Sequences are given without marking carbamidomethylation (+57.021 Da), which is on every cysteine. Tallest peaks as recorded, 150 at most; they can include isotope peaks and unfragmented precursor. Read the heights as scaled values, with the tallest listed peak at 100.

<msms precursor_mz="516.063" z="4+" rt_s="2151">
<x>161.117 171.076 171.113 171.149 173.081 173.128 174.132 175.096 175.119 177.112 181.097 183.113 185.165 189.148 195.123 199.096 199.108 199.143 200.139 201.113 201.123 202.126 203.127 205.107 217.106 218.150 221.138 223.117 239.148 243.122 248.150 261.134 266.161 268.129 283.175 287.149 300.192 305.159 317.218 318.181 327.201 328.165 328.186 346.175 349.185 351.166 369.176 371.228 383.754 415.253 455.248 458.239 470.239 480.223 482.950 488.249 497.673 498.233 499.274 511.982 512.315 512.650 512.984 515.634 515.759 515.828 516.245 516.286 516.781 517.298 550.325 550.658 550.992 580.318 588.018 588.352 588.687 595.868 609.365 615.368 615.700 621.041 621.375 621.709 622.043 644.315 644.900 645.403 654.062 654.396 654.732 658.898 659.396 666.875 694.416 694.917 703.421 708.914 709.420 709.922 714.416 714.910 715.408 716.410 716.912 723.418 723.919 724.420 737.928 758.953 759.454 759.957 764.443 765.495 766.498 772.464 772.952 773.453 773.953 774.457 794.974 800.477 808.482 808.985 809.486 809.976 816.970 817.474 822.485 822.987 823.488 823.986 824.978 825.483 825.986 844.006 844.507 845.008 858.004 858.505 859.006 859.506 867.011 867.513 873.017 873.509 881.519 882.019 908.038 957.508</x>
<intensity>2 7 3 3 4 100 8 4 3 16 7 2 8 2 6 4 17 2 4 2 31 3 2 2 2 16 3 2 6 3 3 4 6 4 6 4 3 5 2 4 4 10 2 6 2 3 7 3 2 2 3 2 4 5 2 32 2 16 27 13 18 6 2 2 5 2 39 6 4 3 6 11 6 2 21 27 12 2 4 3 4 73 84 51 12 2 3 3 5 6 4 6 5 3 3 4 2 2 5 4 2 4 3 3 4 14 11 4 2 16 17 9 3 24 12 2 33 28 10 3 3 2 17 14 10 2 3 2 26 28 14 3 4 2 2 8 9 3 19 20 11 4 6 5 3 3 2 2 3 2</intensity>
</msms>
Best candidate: TVVIDGRGHLLGRLASVVAK
Reliability: good
Mods: none
Molecular formula: C91H161N29O25
Calculated monoisotopic mass: 2060.2218 Da
Share of listed intensity explained: 45%
Backbone bonds with an ion: 7 of 19
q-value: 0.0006
Protein match: Large ribosomal subunit protein uL13 (RpL13A, Q9VNE9)
Organism: Drosophila melanogaster
Measured neutral mass: 2060.223 Da
Residues whose order the peaks leave open: G6-V17, A19-K20
Ions assigned:
- y2, 218.150
- y3, 317.218
- y15+++, 511.982
- y16++, 824.978
- y16+++, 550.325
- y17++, 881.519
- y17+++, 588.018
- y18+++, 621.041
- y19+++, 654.062
- b2, 201.123
- b3, 300.192
- b17++, 873.017
- b18+++, 615.368
- y2-H2O, 200.139
- y15-NH3++, 758.953
- b2-H2O, 183.113
- b7-H2O, 723.418
- a2, 173.128
- VID internal, 328.186
- LASV internal, 371.228
- a2 isotope, 174.132
- b2 isotope, 202.126
- y15+++ isotope, 512.315
- y15+++ 2nd isotope, 512.650
- y15+++ 3rd isotope, 512.984
- y16+++ isotope, 550.658
- y16+++ 2nd isotope, 550.992
- y17+++ isotope, 588.352
- y17+++ 2nd isotope, 588.687
- b18+++ isotope, 615.700
- y18+++ isotope, 621.375
- y18+++ 2nd isotope, 621.709
- y18+++ 3rd isotope, 622.043
- y19+++ isotope, 654.396
- y19+++ 2nd isotope, 654.732
- b7-H2O isotope, 724.420
- y15-NH3++ isotope, 759.454
- y15-NH3++ 2nd isotope, 759.957
- y16++ isotope, 825.483
- y16++ 2nd isotope, 825.986
- y17++ isotope, 882.019

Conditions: Sample source (organism): Drosophila melanogaster. Protein cleavage by trypsin. Fragmentation was carried out by HCD, with Orbitrap Eclipse as the instrument.